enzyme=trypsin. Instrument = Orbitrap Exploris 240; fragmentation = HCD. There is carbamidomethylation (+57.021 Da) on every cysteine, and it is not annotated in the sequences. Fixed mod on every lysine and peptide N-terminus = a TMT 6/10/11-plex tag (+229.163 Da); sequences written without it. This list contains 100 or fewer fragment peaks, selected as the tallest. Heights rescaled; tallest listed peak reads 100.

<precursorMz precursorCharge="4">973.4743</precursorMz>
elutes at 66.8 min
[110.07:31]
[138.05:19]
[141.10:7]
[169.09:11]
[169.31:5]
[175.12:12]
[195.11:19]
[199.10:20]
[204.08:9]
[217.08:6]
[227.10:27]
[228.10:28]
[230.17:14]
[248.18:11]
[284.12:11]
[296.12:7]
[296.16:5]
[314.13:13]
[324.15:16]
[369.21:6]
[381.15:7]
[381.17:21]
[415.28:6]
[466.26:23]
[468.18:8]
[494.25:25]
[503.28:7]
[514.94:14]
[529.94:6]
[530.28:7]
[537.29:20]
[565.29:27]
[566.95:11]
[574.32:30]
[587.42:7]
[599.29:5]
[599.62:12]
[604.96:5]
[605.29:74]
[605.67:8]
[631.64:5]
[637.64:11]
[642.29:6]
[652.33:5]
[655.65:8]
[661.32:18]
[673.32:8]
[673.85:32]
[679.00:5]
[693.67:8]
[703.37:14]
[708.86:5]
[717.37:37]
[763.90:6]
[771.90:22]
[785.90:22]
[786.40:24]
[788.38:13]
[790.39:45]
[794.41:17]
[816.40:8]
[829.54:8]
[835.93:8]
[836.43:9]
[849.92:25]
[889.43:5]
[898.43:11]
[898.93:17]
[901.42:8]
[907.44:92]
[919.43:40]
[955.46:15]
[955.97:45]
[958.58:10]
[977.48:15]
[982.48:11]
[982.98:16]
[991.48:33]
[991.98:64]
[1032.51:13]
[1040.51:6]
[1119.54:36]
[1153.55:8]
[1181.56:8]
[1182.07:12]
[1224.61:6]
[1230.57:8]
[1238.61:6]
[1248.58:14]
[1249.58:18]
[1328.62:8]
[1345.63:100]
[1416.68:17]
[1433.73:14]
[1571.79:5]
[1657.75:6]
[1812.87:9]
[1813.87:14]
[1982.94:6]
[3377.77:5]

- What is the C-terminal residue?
  It is arginine (R).

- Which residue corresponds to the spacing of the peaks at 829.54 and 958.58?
  Spacing 129.04 -> glutamate (E), residue mass 129.04.

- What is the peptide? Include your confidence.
  1) KLEESGEDSHQDPAPPEGLAPESLESEATNLR [99%]

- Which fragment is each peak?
  175.12 (y1+) | 503.28 (y4+) | 574.32 (y5+) | 703.37 (y6+) | 790.39 (y7+) | 919.43 (y8+) | 1032.51 (y9+) | 1119.54 (y10+) | 1248.58 (y11+) | 1345.63 (y12+) | 673.32 (y12++) | 1416.68 (y13+) | 1812.87 (y17+) | 955.46 (y18++) | 587.42 (b1+) | 829.54 (b3+) | 415.28 (b3++) | 958.58 (b4+) | 673.85 (b8++) | 1433.73 (b9+) | 717.37 (b9++) | 785.90 (b10++) | 849.92 (b11++) | 566.95 (b11+++) | 1813.87 (b12+) | 907.44 (b12++) | 605.29 (b12+++) | 955.97 (b13++) | 637.64 (b13+++) | 991.48 (b14++) | 661.32 (b14+++) | 693.67 (b15+++) | 1181.56 (b18++) | 901.42 (y8-H2O+) | 1230.57 (y11-H2O+) | 1328.62 (y12-NH3+) | 898.43 (b12-H2O++) | 898.93 (b12-NH3++) | 982.48 (b14-H2O++) | 141.10 (PA-CO internal) | 169.09 (PA internal) | 195.11 (PP internal) | 199.10 (PE-CO internal) | 217.08 (ES internal) | 227.10 (PE internal) | 284.12 (DPA internal) | 296.12 (PES-H2O internal) | 314.13 (PES internal) | 324.15 (PPE internal) | 381.15 (HQD internal) | 381.17 (DPAP internal) | 468.18 (DSHQ internal) | 494.25 (PPEGL internal) | 565.29 (PPEGLA internal) | 110.07 (H immonium) | 230.17 (intact tag) | 786.40 (b10++ isotope) | 982.98 (b14-H2O++ isotope) | 991.98 (b14++ isotope) | 1182.07 (b18++ isotope) | 1249.58 (y11+ isotope)

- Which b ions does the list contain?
  b1, b3, b4, b8, b9, b10, b11, b12, b13, b14, b15 and b18.

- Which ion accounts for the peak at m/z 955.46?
  That peak, m/z 955.46, is y18++: the last 18 residues (PPEGLAPESLESEATNLR), charge 2+.